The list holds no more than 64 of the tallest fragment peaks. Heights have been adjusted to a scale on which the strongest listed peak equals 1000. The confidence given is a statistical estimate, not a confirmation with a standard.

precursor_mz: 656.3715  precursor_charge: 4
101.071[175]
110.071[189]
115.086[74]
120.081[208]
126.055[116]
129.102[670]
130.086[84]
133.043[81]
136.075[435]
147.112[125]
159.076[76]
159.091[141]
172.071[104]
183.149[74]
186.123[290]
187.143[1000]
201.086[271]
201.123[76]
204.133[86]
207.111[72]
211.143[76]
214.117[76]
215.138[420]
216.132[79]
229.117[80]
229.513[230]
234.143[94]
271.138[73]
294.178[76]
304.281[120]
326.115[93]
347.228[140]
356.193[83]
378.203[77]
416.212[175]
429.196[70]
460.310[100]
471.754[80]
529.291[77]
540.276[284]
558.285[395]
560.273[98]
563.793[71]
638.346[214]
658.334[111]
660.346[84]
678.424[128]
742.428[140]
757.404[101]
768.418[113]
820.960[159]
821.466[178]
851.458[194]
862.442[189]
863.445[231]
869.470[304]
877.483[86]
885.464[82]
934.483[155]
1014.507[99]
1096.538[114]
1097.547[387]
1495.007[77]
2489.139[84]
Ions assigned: 147.112 = y1 +K; 234.143 = y2 +S; 347.228 = y3 +L; 460.310 = y4 +I; 820.960 = y15²⁺; 558.285 = b6; 768.418 = b8 +PL; 869.470 = b9 +T; 129.102 = y1-H2O; 130.086 = y1-NH3; 216.132 = y2-H2O; 356.193 = b4-H2O; 540.276 = b6-H2O; 271.138 = b6-NH3²⁺; 851.458 = b9-H2O; 101.071 = imm. Q; 821.466 = y15²⁺ isotope
Candidates, best first:
- KASSPSPLTIGTPESQRKPSIILSK	0.90
PTMs: none
Bonds covered: 8 of 24
Protein: mRNA-decapping enzyme 1A (DCP1A, Q9NPI6)
Position in protein: 520-544
Species: Homo sapiens
Observed mass: 2621.457 Da
Order not shown by the fragments: K1-S6, P7-L8, G11-I21

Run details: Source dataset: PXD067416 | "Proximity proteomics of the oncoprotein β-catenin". Source species: Homo sapiens. The sample: strain: HEK293T; material: cells, streptavidin pull-down of biotinylated proteins; treatment: biotin; dose: 500 µM biotin; time: 3 h biotin labelling; medium: DMEM with 10% fetal bovine serum. The protease here was trypsin. Instrument: LTQ Orbitrap Velos (fragmentation by HCD).